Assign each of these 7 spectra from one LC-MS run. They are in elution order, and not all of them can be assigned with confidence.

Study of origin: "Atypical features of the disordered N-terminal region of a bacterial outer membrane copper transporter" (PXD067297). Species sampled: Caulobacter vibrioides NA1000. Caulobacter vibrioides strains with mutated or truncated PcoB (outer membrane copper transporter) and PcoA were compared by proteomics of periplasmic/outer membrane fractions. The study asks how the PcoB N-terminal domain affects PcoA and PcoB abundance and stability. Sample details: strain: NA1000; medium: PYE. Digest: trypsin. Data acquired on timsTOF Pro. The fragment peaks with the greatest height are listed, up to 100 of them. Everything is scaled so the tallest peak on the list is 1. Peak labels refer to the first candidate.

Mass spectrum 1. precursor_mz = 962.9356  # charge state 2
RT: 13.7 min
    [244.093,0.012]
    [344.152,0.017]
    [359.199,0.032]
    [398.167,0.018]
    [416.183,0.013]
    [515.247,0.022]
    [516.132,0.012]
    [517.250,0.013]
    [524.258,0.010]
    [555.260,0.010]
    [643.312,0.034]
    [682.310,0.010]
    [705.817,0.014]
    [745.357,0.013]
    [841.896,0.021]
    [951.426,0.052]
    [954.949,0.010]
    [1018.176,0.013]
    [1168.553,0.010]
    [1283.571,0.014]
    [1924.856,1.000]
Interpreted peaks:
- 359.20: y3 +PSR
- 951.43: y9
- 705.82: y14++
- 244.09: b2 +[+57.0215]-AD
- 416.18: b4 +TA
- 515.25: b5 +V
- 643.31: b7 +GA
- 398.17: b4-H2O
- 1924.86: p
Hits:
- [+57.0215]-ADTAVGATTEPEHGGDPSR | very weak, 35%

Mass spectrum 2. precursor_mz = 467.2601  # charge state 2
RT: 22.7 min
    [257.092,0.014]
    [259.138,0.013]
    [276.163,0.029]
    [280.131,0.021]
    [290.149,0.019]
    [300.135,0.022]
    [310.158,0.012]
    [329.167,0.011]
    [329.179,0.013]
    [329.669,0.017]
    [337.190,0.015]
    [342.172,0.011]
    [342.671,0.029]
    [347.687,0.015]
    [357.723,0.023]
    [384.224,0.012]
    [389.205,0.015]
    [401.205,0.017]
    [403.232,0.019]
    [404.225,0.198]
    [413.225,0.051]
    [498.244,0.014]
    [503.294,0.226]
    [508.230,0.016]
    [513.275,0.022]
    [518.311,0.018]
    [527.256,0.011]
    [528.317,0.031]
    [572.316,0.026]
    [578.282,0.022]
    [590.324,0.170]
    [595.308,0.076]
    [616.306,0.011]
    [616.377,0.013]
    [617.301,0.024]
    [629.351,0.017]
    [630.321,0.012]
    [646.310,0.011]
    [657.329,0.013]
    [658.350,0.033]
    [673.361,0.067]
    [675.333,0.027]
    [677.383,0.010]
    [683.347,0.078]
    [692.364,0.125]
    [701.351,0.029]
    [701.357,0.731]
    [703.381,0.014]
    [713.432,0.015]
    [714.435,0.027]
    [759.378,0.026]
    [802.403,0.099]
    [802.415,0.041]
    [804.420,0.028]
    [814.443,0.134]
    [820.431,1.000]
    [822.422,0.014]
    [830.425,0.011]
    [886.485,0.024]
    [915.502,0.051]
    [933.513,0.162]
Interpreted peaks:
- 276.16: y2 +TR
- 404.23: y3 +Q
- 503.29: y4 +V
- 590.32: y5 +S
- 673.36: y6 +T[-18.0106]
- 337.19: y6++
- 820.43: y7 +F
- 658.35: b6
- 259.14: y2-NH3
- 572.32: y5-H2O
- 802.42: y7-H2O
- 413.23: b4-H2O
- 933.51: p
- 329.18: int VQT
Hits:
- LFT[-18.0106]SVQTR | strong, 85%
Bonds covered: 6 of 7; Source protein: 2,3-bisphosphoglycerate-dependent phosphoglycerate mutase (gpmA, B8GYN6); Organism: Caulobacter vibrioides

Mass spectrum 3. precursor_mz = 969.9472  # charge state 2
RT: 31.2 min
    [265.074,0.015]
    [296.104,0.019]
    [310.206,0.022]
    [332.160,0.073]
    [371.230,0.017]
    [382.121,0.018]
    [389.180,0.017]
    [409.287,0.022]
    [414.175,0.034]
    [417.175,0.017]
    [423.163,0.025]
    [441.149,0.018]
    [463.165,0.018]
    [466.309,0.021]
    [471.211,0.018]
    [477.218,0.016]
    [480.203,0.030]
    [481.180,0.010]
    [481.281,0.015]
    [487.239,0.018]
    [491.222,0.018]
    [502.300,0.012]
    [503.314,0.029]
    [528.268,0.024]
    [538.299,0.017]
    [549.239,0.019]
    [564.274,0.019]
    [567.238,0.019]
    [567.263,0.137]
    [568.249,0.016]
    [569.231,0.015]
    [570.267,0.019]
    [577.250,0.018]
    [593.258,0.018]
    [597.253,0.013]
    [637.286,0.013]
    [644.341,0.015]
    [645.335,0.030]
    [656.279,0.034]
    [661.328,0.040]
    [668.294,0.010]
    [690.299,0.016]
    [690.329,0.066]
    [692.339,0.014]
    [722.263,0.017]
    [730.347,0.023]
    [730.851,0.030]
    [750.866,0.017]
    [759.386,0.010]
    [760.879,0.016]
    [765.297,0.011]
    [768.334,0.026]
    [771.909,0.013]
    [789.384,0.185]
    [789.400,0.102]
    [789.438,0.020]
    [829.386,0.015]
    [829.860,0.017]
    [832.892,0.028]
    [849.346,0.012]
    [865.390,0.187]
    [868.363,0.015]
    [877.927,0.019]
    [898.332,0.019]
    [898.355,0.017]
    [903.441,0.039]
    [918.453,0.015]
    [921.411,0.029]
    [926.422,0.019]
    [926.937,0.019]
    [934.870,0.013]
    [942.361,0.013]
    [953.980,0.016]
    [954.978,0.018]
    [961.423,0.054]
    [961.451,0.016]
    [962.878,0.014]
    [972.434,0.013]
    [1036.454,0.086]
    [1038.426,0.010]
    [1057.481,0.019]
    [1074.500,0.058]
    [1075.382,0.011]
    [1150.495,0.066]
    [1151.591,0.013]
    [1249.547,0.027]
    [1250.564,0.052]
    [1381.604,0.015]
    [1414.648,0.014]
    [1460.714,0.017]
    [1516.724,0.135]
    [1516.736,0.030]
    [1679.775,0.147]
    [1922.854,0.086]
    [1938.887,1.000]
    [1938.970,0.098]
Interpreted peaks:
- 567.26: y4
- 768.33: y6 +NS
- 865.39: y7 +P
- 1036.45: y9 +GN
- 1150.50: y10 +N
- 1249.55: y11 +V
- 730.35: y13++ +PL
- 1516.72: y14 +G
- 1679.78: y15 +Y
- 423.16: b3 +VC[+57.0215]Y
- 577.25: b5 +GP
- 690.33: b6 +L
- 789.40: b7 +V
- 903.44: b8 +N
- 1074.50: b10 +GN
- 567.24: y10-NH3++
- 1057.48: b10-NH3
- 961.42: p-NH3++
- 1938.89: p
- 481.28: int PLVNG
- 730.85: y13++ M+1
Hits:
- VC[+57.0215]YGPLVNGNPNSPYC[+57.0215]K | very strong, 99%
Bonds covered: 10 of 16; Source protein: TonB-dependent receptor (CCNA_02910, A0A0H3CBS1); Organism: Caulobacter vibrioides

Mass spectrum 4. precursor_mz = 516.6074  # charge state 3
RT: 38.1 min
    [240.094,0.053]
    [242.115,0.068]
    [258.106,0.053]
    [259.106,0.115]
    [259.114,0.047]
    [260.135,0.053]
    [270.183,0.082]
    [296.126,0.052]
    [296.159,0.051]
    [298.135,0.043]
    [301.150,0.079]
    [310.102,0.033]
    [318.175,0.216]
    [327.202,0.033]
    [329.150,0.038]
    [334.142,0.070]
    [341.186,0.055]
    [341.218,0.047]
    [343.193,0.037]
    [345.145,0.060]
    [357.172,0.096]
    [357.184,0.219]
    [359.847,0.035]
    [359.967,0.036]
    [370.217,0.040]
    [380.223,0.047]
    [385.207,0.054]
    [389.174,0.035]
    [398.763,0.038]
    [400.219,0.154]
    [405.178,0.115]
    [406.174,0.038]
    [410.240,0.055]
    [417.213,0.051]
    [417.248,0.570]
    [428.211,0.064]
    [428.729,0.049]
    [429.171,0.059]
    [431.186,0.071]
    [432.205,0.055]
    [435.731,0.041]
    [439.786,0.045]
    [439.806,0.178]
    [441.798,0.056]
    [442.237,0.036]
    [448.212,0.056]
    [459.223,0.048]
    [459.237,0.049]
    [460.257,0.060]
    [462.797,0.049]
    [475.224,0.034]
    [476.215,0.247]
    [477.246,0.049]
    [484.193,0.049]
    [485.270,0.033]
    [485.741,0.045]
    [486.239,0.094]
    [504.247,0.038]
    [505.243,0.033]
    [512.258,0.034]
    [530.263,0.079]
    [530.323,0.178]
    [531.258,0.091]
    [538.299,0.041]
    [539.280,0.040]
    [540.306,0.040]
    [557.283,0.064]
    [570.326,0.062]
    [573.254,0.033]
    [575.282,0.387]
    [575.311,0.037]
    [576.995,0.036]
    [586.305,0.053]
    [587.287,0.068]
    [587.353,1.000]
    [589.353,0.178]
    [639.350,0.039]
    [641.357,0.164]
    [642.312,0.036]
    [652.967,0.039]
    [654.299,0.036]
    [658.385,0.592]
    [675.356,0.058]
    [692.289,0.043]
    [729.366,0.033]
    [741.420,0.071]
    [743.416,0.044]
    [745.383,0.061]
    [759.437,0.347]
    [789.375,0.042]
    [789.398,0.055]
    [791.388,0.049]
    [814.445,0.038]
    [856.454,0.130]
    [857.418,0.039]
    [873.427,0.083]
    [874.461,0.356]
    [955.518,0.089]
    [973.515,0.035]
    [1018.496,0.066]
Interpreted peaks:
- 318.18: y3 +NGK
- 417.25: y4 +V
- 530.32: y5 +I
- 587.35: y6 +G
- 658.39: y7 +A
- 759.44: y8 +T
- 380.22: y8++
- 874.46: y9 +D
- 973.52: y10 +V
- 405.18: b4
- 476.22: b5 +A
- 575.28: b6 +V
- 789.38: b8 +VD
- 1018.50: b11 +TAG
- 301.15: y3-NH3
- 400.22: y4-NH3
- 570.33: y6-NH3
- 641.36: y7-NH3
- 741.42: y8-H2O
- 856.45: y9-H2O
- 428.73: y9-H2O++
- 955.52: y10-H2O
- 270.18: int AVV
- 327.20: int IVN
- 341.22: int AGIV
- 385.21: int DAVV
Hits:
- FAADAVVDTAGIVNGK | very strong, 99%
Bonds covered: 10 of 15; Source protein: TonB-dependent outer membrane receptor ChvT (chvT, A0A0H3CCA6); Organism: Caulobacter vibrioides

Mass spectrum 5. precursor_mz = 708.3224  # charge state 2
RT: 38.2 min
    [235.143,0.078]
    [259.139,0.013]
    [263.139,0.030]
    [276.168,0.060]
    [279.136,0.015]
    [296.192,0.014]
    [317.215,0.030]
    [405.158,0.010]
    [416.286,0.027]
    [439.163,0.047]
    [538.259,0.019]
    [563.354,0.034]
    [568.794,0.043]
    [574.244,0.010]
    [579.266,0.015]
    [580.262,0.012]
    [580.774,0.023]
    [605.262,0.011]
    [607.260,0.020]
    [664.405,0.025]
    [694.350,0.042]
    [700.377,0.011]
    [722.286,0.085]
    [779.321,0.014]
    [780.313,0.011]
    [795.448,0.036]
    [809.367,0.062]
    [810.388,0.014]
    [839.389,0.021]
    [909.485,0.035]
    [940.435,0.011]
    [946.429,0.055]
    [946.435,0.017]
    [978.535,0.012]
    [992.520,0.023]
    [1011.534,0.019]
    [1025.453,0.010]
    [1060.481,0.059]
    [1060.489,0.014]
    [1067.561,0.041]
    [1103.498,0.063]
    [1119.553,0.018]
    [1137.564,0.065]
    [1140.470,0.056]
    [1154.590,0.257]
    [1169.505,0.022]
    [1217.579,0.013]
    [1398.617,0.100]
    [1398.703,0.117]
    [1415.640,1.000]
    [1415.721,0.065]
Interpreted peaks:
- 276.17: y2 +TR
- 538.26: y4 +FD
- 694.35: y6 +GV
- 809.37: y7 +D
- 946.44: y8 +H
- 1060.48: y9 +N
- 607.26: b5
- 722.29: b6 +D
- 779.32: b7 +G
- 1025.45: b9 +VF
- 1140.47: b10 +D
- 259.14: y2-NH3
- 579.27: a5
- 1415.64: p
Hits:
- C[+39.9949]LVNHDGVFDTR | moderate, 70%

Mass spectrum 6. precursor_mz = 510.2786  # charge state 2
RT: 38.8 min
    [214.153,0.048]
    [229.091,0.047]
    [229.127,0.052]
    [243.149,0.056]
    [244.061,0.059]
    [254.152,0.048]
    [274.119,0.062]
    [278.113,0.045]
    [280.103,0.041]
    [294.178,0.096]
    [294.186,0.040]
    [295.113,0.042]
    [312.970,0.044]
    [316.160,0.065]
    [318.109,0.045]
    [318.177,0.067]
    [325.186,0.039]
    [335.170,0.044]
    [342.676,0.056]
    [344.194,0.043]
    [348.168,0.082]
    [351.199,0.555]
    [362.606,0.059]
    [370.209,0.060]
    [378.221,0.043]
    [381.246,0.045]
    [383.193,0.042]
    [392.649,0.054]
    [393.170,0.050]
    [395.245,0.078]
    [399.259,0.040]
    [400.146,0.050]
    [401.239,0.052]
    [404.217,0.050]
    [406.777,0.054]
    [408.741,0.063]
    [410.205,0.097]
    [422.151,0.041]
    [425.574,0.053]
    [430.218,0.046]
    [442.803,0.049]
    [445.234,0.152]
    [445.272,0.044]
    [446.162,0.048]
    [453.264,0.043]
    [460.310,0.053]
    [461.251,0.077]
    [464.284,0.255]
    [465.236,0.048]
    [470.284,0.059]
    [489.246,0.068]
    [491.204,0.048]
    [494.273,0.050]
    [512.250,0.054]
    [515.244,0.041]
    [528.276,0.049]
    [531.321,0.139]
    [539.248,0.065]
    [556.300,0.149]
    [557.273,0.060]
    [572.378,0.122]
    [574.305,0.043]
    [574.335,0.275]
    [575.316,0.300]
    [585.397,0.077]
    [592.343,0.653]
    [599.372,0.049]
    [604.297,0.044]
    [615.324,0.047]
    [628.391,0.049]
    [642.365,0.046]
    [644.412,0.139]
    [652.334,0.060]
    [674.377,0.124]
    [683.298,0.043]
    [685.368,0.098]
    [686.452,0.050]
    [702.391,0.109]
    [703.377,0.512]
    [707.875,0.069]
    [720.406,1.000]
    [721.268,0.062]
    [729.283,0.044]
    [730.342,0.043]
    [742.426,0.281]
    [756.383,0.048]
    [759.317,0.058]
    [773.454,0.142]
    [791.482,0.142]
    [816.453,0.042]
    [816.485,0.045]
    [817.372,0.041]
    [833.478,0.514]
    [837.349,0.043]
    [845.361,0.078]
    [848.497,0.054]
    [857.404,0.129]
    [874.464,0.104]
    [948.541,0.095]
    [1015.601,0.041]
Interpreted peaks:
- 294.18: y2 +FK
- 351.20: y3 +G
- 464.28: y4 +I
- 592.34: y5 +Q
- 720.41: y6 +Q
- 833.48: y7 +L
- 575.32: y5-NH3
- 703.38: y6-NH3
- 816.45: y7-NH3
- 410.21: b4-H2O
- 539.25: b5-NH3
- 652.33: b6-NH3
- 318.18: int IGF
Hits:
- N[+0.9840]ALQQIGFK | strong, 95%
Bonds covered: 6 of 8; Source protein: Chemotaxis receiver domain protein cheYII (CCNA_00446, A0A0H3C4P3); Organism: Caulobacter vibrioides

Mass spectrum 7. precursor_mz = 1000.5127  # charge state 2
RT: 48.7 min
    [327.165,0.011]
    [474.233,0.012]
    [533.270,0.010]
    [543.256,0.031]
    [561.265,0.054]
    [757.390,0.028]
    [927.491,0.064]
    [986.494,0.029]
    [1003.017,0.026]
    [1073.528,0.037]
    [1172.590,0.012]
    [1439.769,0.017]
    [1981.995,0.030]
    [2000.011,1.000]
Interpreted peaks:
- 533.27: y4
- 986.49: y9
- 1073.53: y10 +S
- 1172.59: y11 +V
- 327.17: b4
- 474.23: b5 +F
- 561.27: b6 +S
- 757.39: b8 +PV
- 927.49: b10 +AV
- 543.26: b6-H2O
- 2000.01: p
Hits:
- PASAFSPVAVSPDALGEAWK | strong, 90%
Bonds covered: 8 of 19; Source protein: Fumarylacetoacetase superfamily protein (CCNA_02614, A0A0H3CB03); Organism: Caulobacter vibrioides